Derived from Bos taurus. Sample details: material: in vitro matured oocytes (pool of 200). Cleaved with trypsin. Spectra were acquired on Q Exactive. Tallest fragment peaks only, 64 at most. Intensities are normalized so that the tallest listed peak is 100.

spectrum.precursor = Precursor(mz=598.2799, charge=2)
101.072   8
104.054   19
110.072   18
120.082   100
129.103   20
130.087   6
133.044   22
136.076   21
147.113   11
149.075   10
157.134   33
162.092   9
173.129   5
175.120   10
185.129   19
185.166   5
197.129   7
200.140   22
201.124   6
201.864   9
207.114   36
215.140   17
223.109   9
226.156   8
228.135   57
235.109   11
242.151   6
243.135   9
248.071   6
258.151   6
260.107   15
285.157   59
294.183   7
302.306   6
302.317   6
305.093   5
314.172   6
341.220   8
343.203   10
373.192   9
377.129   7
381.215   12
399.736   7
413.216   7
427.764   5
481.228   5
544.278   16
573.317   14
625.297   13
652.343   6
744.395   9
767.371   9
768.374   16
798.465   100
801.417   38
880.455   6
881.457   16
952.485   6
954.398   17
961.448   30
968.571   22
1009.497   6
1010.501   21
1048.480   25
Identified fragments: y1 +K 147.113; y2 +F 294.183; y3 +S 381.215; y4 +Y 544.278; y6 +SI 744.395; y7 +G 801.417; y8 +C[Carbamidomethyl] 961.448; y8(2+) 481.228; y9 +S 1048.480; b2 +FS 235.109; y1-H2O 129.103; y1-NH3 130.087; b3-H2O 377.129; a2 207.114; int(SC[Carbamidomethyl]G) 305.093; F immonium 120.082; C(cam) immonium 133.044; Y immonium 136.076
Best candidate: FSC[Carbamidomethyl]GSIYSFK
Conf.: 99%
Other contenders: -
Modified residues: carbamidomethylation on C3; Elemental formula: C55H78N12O16S; Calculated monoisotopic mass: 1194.5379 Da; Explained intensity: 36%; Bonds covered: 8 of 9; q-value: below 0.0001; Protein match: ZAR1-like protein (ZAR1L, Q1XFL1); Position in protein: 306-315; Protein's organism: Bos taurus; Precursor neutral mass: 1194.545 Da; Order taken from the database: S5-I6